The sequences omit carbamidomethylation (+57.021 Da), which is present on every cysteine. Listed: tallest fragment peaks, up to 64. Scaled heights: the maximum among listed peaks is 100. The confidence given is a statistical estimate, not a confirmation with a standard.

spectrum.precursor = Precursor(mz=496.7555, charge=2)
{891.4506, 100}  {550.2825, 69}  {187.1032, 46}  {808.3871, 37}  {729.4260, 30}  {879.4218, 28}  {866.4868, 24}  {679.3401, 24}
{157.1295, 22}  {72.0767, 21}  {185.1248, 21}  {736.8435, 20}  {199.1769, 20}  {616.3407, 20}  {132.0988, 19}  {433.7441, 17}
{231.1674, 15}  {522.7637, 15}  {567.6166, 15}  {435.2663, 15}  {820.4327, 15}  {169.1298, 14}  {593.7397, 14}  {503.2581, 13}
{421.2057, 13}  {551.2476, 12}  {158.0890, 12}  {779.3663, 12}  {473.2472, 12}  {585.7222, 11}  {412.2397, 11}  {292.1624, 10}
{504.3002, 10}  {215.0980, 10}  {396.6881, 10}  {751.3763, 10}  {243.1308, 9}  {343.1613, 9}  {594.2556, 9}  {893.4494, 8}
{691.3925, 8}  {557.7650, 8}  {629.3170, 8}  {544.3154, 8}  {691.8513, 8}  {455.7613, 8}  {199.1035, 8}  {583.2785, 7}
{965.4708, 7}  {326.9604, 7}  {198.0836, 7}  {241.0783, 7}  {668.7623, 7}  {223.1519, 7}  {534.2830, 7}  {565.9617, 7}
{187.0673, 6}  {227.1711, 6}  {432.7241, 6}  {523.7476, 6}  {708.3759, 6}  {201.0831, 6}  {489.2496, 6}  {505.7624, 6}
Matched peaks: b2 185.1248, y3 435.2663, y5 679.3401, y6 808.3871, y7 879.4218
Leading candidate: LAEEDIFR (90%)
Mods: none | Calculated mass: 991.4975 Da | Bonds covered: 4 of 7 | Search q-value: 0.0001 | Precursor neutral mass: 991.496 Da | Order taken from the database: E4-D5, I6-R8

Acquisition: The sample was sourced from Cuniculiplasma divulgatum. Sample details: strain: S5 (JCM 30642T); material: cells; medium: modified DSMZ medium 88. The peptides result from digestion with trypsin.